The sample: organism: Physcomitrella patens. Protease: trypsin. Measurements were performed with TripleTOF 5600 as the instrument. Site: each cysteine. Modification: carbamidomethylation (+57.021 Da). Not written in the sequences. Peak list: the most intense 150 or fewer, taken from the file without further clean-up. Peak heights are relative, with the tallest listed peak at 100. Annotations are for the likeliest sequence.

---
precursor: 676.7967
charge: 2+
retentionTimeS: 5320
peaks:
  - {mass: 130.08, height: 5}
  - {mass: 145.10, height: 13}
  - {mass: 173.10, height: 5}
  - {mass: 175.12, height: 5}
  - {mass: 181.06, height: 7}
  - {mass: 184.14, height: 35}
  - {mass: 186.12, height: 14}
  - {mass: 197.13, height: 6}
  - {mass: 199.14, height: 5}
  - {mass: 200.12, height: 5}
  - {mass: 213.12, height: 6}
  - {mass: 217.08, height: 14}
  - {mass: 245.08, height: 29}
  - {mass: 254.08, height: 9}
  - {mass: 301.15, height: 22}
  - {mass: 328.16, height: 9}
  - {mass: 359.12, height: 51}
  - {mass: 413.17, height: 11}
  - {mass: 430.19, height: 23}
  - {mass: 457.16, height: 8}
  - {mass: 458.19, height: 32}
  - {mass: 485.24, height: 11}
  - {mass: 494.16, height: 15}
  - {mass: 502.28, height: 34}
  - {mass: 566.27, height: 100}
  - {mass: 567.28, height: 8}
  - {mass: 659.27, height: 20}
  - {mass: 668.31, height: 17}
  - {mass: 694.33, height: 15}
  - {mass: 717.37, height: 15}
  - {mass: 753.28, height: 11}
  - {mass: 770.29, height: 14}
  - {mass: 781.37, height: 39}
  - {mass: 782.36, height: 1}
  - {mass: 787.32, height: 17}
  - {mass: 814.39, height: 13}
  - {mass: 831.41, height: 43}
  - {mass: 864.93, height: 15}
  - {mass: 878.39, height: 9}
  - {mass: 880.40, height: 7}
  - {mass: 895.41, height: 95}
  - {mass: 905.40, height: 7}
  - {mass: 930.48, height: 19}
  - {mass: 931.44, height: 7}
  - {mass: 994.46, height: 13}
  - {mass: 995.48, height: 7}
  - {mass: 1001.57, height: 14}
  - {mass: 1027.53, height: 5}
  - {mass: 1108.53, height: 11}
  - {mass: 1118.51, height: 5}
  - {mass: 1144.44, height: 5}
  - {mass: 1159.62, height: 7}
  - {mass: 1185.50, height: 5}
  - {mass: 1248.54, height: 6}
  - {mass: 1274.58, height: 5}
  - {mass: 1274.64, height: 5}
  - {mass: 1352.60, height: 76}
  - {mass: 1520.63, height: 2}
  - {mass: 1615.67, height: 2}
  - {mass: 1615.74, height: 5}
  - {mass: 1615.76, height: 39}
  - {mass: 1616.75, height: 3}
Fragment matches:
175.12  y1 +R
566.27  y4 +PFM(+15.99)
694.33  y5 +Q
781.37  y6 +S
895.41  y7 +N
994.46  y8 +V
1108.53  y9 +N
245.08  b2 +DE
359.12  b3 +N
458.19  b4 +V
659.27  b6 +NS
787.32  b7 +Q
502.28  y4-CH4SO
717.37  y6-CH4SO
831.41  y7-CH4SO
878.39  y7-NH3
930.48  y8-CH4SO
770.29  b7-NH3
217.08  a2
1352.60  parent
328.16  internal-NVN
567.28  y4 13C
ID: DENVNSQPFM(+15.99)R
Confidence in the match: near certain
Modified residues: oxidation on M10
Molecular formula: C55H85N17O21S
Theoretical neutral mass: 1351.5827 Da
Mass error: -2.8 ppm
Cleavages seen: 7 of 10
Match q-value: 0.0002
Termini: one end was not made by the enzyme